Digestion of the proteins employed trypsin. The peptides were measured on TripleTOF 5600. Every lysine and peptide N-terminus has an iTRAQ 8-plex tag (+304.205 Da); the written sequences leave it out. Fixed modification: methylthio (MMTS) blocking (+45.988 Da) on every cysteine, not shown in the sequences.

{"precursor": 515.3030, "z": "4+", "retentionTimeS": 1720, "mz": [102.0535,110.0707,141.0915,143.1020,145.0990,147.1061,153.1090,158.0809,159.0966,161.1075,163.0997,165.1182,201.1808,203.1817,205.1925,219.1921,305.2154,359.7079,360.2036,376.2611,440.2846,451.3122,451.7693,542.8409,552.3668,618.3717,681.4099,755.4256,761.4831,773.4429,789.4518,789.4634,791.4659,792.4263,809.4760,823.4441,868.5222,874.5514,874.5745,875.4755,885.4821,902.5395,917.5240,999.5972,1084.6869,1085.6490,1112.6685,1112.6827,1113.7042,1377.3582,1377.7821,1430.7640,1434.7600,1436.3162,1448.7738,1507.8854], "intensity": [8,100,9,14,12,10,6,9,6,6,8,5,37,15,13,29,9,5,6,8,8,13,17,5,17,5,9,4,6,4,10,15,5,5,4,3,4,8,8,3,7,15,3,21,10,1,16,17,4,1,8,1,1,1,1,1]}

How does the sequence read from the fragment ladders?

The precursor is at m/z 515.3030, its charge is 4+, and its neutral mass is 2057.183 Da.

From the C-terminus, the y series, with water plus one proton (19.018) as its origin:
y1 451.3122: +432.2944 = K(+304.21)
y2 552.3668: +101.0546 = T
y3 681.4099: +129.0431 = E
y4 809.4760: +128.0661 = Q
MH+ exceeds the last y ion by 1248.71, corresponding to residues not identified by this step

Starting from a proton (1.007), the b series reads from the N-terminus:
b 789.4518: +788.4445 = residues not identified by this step
b 902.5395: +113.0877 = L/I
b 999.5972: +97.0577 = P
b 1112.6685: +113.0713 = L/I
b 1377.7821: +265.1136 = a gap consistent with H + Q
The whole peptide (MH+ - H2O) lies 662.40 above the last b ion, matching residues not identified by this step

The complement of y 809.4760 lies 137.05 from b 1112.6685: H

These steps get as far as <788.4445>LPLHQETK, leaving the gaps open. I and L are not distinguished.

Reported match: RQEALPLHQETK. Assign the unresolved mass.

[+304.2054]-RQEA weighs 788.445, for the gap of 788.4445.
Whole peptide: calculated 2057.184 Da, measured 2057.183.

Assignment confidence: 99%
What each peak is:
E immonium 102.05
H immonium 110.07
b3++ 359.71
y1 451.31
b5++ 451.77
y2 552.37
y3 681.41
b4 789.45
y4-H2O 791.47
y4-NH3 792.43
y4 809.48
b5 902.54
b6 999.60
b7 1112.67
b9 1377.78